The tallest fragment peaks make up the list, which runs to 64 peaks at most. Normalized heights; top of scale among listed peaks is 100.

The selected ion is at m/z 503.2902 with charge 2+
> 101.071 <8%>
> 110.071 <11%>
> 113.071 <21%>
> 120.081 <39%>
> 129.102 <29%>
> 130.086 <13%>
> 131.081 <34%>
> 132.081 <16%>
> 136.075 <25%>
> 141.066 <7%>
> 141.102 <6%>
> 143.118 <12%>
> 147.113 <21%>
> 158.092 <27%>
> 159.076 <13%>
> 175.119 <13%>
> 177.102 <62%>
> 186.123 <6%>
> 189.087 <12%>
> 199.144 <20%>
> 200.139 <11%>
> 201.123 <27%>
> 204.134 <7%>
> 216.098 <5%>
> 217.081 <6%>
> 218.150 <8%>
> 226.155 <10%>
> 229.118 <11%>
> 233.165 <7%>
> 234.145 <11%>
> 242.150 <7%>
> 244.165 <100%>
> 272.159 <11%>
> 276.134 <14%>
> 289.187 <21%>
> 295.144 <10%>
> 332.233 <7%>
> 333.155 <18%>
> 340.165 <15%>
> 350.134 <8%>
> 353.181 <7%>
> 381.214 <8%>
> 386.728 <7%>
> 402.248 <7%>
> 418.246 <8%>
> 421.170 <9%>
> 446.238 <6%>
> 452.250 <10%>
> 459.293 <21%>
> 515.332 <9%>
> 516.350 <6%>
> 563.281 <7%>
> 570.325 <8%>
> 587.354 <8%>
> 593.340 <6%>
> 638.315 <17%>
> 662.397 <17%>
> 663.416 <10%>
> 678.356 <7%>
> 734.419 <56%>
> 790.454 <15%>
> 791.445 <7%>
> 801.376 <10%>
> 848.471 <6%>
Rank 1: (+57.02)-TIFQGIAAK
ID confidence: good
PTMs: carbamidomethylation on the N-terminus
Elemental formula: C46H76N12O13
Monoisotopic mass: 1004.5655 Da
Precursor mass error: +0.4 ppm
Share of listed intensity explained: 47%
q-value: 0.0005
Species: Equus caballus
Neutral mass: 1004.566 Da
Identified fragments:
  244.165 a2
  734.419 y7
  120.081 imm F
  131.081 a1
  129.102 y1-H2O
  201.123 y2-NH3
  289.187 y3
  147.113 y1
  459.293 y5
  333.155 internal-FQG
  130.086 y1-NH3
  159.076 b1
  272.159 b2
  200.139 y2-H2O
  570.325 y6-NH3
  218.150 y2
  101.071 imm Q
  587.354 y6
  242.150 internal-GIA
  446.238 internal-IFQG

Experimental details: Derived from Equus caballus. The study examines how the proteome and transcriptome of the equine embryo change during maternal recognition of pregnancy. Embryos were collected by uterine flushing from mares on days 10 to 13 after ovulation, and proteins were compared mainly between small (≤5 mm) and large (≥7 mm) embryos. Embryo samples concentrated on 10K Amicon filters, short SDS-PAGE, in-gel reduction, alkylation, LysC and trypsin digestion; nano-LC on a 50 cm C18 EasySpray column coupled to a Q Exactive HF-X, data-dependent acquisition, MaxQuant analysis. Cleavage enzyme: trypsin. Which fragmentation method? HCD.